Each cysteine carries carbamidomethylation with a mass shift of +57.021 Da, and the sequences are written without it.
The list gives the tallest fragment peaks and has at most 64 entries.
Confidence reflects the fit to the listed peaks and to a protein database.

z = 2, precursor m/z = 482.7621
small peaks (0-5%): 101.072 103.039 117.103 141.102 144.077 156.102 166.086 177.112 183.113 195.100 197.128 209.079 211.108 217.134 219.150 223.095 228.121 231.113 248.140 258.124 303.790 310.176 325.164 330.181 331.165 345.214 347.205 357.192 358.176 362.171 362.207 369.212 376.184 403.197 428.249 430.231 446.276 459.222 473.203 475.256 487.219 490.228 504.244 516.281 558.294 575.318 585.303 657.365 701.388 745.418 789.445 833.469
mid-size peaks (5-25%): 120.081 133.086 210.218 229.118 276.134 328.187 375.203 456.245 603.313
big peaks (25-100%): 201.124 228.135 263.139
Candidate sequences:
1. DIVQFVPF (prob. 99%)
Modifications: none
Calculated monoisotopic mass: 963.5066 Da
Precursor mass error: +3.2 ppm
Share of listed intensity explained: 74%
Observed mass: 963.510 Da
Cleavage: one end was not made by the enzyme
Order not fixed by the main ion series: D1-I2
Annotation:
- 101.072: immonium Q
- 120.081: immonium F
- 166.086: y1
- 197.128: int(VP)
- 201.124: a2
- 211.108: b2-H2O
- 228.135: int(VQ)
- 229.118: b2
- 248.140: int(QF-CO)
- 263.139: y2
- 276.134: int(QF)
- 310.176: b3-H2O
- 328.187: b3
- 362.207: y3
- 375.203: int(VQF)
- 428.249: a4
- 456.245: b4
- 575.318: a5
- 585.303: b5-H2O
- 603.313: b5

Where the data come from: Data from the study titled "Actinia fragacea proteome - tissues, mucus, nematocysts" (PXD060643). Sample organism: Actinia fragacea. Sample conditions: extract: SDT buffer protein extract, trypsin digest. Enzyme used for proteolysis: trypsin. The fragmentation method was HCD, and the measurements were made on Q Exactive HF.